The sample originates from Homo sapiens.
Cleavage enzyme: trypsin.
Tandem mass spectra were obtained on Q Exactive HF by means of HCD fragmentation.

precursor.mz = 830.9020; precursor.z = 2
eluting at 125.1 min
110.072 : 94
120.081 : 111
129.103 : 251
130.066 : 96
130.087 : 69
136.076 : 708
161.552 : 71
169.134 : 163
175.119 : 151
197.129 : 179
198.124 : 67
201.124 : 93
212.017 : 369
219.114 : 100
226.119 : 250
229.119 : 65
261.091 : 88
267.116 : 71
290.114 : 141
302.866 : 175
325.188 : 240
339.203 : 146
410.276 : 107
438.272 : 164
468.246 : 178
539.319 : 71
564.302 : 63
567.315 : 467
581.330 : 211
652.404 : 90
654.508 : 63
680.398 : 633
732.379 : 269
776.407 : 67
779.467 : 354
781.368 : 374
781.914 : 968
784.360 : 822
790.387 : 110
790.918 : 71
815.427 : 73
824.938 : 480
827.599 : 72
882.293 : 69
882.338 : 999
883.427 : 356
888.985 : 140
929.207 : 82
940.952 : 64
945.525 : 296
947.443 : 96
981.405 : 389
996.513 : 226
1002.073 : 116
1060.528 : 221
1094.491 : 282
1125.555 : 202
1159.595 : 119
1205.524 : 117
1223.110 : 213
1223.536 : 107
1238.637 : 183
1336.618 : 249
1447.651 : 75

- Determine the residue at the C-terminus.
  R (arginine).

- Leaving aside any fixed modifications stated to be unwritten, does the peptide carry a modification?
  Yes, list phosphorylation on S10.

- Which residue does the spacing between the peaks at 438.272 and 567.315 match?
  Observed 129.043, residue mass 129.043, matched to glutamate (E).

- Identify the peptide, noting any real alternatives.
  VPQLEIVPNS(+79.97)AEER
Confidence: confident, 99%

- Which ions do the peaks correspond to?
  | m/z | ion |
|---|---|
| 882.34 | y7 |
| 781.91 | prec-H3PO4^2 |
| 784.36 | y7-H3PO4 |
| 680.40 | b6 |
| 567.32 | b5 |
| 981.41 | y8 |
| 781.37 | y13^2 |
| 883.43 | y8-H3PO4 |
| 779.47 | b7 |
| 1094.49 | y9 |
| 732.38 | y13-H3PO4^2 |
| 226.12 | internal PQ |
| 1336.62 | y11 |
| 325.19 | b3 |
| 996.51 | y9-H3PO4 |
| 581.33 | internal PQLEI |
| 1125.56 | y10-H3PO4 |
| 1238.64 | y11-H3PO4 |
| 197.13 | b2 |
| 468.25 | internal PQLE |
| 438.27 | b4 |
| 169.13 | a2 |
| 175.12 | y1 |
| 339.20 | internal PQL |
| 1205.52 | y10-H2O |
| 1223.54 | y10 |
| 410.28 | a4 |
| 652.40 | a6 |
| 1447.65 | y12-NH3 |
| 539.32 | a5 |
| 198.12 | internal PQ-CO |

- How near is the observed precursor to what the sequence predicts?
  With a calculated m/z of 830.9007, the error comes to +1.5 ppm.

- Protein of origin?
  Alpha-S1-casein (CSN1S1, P02662, Bos taurus), residues 121 to 134.

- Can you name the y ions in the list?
  y1, y7, y8, y9, y10, y11 and y13.